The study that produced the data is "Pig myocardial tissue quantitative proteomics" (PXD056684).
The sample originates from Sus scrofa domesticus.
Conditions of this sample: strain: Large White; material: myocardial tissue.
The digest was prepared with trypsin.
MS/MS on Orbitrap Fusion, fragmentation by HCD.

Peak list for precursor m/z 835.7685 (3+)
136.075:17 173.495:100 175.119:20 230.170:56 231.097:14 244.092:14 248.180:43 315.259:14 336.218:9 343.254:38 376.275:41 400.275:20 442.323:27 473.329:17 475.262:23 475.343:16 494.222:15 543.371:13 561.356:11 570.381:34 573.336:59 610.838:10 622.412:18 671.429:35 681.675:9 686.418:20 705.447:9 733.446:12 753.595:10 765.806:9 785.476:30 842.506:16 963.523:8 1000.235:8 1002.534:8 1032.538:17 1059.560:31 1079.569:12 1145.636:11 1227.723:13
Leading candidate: (+229.16)-LSLQNC(+57.02)SLTEAGC(+57.02)GVLPSTLR (99%)
Modifications: a TMT 6/10/11-plex tag on the N-terminus, carbamidomethylation on C6 and carbamidomethylation on C13 | Mass error: -3.7 ppm
Assignments:
136.075 17 ?
173.495 100 ?
175.119 20 y1
230.170 56 cleaved tag
231.097 14 ?
244.092 14 ?
248.180 43 ?
315.259 14 a1
336.218 9 ?
343.254 38 b1
376.275 41 ?
400.275 20 ?
442.323 27 ?
473.329 17 ?
475.262 23 ?
475.343 16 ?
494.222 15 ?
543.371 13 b3
561.356 11 ?
570.381 34 ?
573.336 59 y5
610.838 10 ?
622.412 18 ?
671.429 35 b4
681.675 9 ?
686.418 20 y6
705.447 9 ?
733.446 12 ?
753.595 10 ?
765.806 9 ?
785.476 30 b5
842.506 16 y8
963.523 8 ?
1000.235 8 ?
1002.534 8 y9
1032.538 17 b7
1059.560 31 y10
1079.569 12 ?
1145.636 11 ?
1227.723 13 ?